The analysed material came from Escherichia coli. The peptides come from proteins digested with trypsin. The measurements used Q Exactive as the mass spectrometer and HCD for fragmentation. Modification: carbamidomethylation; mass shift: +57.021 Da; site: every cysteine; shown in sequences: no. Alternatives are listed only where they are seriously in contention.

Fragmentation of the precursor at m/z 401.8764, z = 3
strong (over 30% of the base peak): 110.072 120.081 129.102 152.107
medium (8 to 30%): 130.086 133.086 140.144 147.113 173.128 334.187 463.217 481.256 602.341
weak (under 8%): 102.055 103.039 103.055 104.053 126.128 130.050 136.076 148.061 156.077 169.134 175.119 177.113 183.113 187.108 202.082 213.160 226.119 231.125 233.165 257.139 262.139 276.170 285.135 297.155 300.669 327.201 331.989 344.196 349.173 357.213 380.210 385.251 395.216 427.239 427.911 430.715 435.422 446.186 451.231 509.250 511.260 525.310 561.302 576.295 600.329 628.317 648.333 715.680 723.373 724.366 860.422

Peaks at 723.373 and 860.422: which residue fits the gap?
The observed gap, 137.049, agrees with the residue mass of histidine (H), 137.059.

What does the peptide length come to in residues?
9 residues in total.

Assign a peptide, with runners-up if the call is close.
* FK[Crotonyl]HFINSDK (confidence 99%)

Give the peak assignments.
110.07: H immonium
120.08: F immonium
129.10: y1-H2O
130.09: y1-NH3
147.11: y1
202.08: NS internal
257.14: HF-CO internal
262.14: y2
285.14: HF internal
334.19: K[Crotonyl]H internal
344.20: b2
349.17: y3
430.72: y7^2
446.19: y4-NH3
463.22: y4
481.26: b3
576.30: y5
600.33: a4
628.32: b4
723.37: y6
860.42: y7

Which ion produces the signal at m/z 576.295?
That's y5 at m/z 576.295, in other words the last 5 residues (INSDK), charge 1+.

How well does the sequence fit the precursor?
The calculated value is m/z 401.8767, and the resulting error is -0.9 ppm.